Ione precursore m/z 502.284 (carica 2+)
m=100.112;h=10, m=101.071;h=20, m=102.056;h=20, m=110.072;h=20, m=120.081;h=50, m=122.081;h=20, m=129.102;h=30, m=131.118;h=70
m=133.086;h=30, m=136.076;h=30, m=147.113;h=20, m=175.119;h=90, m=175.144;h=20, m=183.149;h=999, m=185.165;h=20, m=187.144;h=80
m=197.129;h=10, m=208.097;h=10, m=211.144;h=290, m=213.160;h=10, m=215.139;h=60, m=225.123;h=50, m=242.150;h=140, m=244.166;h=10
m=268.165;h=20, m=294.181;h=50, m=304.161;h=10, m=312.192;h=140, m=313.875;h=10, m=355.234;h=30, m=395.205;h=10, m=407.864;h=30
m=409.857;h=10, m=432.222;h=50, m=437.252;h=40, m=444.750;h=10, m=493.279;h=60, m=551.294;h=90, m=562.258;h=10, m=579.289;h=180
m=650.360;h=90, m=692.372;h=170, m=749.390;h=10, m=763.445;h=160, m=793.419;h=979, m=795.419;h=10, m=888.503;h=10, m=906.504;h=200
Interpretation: PITIFQER
Certainty: 99%
Other candidates: none found
Chemical formula: C46H74N12O13 | Matched intensity: 78% | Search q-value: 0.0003 | Stretches of unproven order: none
Ion assignments: y1 +R at 175.119 | y2 +E at 304.161 | y3 +Q at 432.222 | y4 +F at 579.289 | y5 +I at 692.372 | y6 +T at 793.419 | y7 +I at 906.504 | b2 +PI at 211.144 | b3 +T at 312.192 | y4-17 at 562.258 | y7-18^2 at 444.750 | b3-18 at 294.181 | a2 at 183.149 | parent-18^2 at 493.279 | internal IT-28 at 187.144 | internal IT-18 at 197.129 | internal IT at 215.139 | imm. Q at 101.071 | imm. E at 102.056 | imm. F at 120.081

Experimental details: The sample originates from Mus musculus. Protease: trypsin. What were the spectra measured on? Q Exactive.